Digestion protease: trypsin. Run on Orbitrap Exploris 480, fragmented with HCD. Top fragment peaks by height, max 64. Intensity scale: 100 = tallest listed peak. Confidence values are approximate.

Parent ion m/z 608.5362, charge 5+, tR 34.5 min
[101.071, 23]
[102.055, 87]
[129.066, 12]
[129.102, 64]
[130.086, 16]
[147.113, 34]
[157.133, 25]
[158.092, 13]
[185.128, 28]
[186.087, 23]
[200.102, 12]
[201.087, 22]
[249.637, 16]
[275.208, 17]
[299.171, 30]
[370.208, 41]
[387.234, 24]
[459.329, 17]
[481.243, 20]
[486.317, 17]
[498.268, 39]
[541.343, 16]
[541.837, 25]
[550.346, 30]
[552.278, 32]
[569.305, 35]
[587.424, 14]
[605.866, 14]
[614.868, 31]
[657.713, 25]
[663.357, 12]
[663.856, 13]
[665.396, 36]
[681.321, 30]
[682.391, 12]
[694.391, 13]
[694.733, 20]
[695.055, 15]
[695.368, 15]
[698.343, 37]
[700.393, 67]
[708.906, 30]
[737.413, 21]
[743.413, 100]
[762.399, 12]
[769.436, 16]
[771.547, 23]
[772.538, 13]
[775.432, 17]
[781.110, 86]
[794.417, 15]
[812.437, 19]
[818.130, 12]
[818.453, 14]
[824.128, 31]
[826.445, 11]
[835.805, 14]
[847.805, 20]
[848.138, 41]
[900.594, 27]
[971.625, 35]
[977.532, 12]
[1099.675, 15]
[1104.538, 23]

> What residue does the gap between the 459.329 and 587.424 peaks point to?
With a residue mass of 128.095, lysine (K) matches the gap of 128.095.

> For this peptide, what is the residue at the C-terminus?
Lysine, K.

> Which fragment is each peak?
147.113 y1 +K | 275.208 y2 +K | 459.329 y4 +AI | 587.424 y5 +K | 771.547 y7 +AL | 900.594 y8 +E | 971.625 y9 +A | 486.317 y9 2+ | 1099.675 y10 +Q | 550.346 y10 2+ | 614.868 y11 2+ +E | 665.396 y12 2+ +T | 708.906 y13 2+ +S | 657.713 y18 3+ | 700.393 y19 3+ +Q | 743.413 y20 3+ +E | 781.110 y21 3+ +L | 824.128 y22 3+ +E | 847.805 y23 3+ +A | 185.128 b2 +LA | 299.171 b3 +N | 370.208 b4 +A | 498.268 b5 +Q | 569.305 b6 +A | 698.343 b7 +E | 762.399 b14 2+ | 129.102 y1-H2O | 130.086 y1-NH3 | 541.343 y10-H2O 2+ | 541.837 y10-NH3 2+ | 605.866 y11-H2O 2+ | 481.243 b5-NH3 | 552.278 b6-NH3 | 681.321 b7-NH3 | 157.133 a2 | 158.092 int AN-CO | 186.087 int AN | 200.102 int AQ | 201.087 int AE | 101.071 imm. Q | 102.055 imm. E | 848.138 y23 3+ 13C

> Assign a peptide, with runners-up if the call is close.
LANAQAELEQARLDVSTEQAEALKAIKK, 99%